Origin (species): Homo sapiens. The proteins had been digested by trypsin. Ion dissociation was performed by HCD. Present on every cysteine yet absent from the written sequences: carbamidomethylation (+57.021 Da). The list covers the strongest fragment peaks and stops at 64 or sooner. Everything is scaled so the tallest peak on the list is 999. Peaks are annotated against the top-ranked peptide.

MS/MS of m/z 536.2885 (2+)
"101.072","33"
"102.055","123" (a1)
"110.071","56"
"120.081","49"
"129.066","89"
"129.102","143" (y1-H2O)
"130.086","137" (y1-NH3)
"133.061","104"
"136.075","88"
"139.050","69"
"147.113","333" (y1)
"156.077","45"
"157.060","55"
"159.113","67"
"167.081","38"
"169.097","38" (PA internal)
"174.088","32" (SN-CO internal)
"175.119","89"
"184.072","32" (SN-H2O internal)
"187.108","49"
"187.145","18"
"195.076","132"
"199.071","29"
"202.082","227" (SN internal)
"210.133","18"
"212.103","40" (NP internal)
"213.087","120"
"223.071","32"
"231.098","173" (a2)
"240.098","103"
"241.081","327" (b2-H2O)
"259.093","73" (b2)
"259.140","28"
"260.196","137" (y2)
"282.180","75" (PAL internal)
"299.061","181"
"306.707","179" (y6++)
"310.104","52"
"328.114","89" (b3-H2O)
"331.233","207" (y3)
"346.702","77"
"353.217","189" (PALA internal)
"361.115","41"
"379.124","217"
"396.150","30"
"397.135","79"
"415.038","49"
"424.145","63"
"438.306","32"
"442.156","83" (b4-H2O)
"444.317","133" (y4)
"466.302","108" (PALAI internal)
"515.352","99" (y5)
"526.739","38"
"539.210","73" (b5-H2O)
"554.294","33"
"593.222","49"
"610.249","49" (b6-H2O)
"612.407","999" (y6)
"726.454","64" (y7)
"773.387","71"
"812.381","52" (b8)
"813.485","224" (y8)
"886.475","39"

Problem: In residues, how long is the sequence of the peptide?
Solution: It has 10 residues.

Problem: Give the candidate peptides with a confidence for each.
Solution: EQ(+0.98)SNPALAIK - 0.99

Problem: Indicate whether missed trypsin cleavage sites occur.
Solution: No.

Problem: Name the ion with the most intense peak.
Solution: The annotation at m/z 612.407 is y6, which stands for the last 6 residues (PALAIK), charge 1+.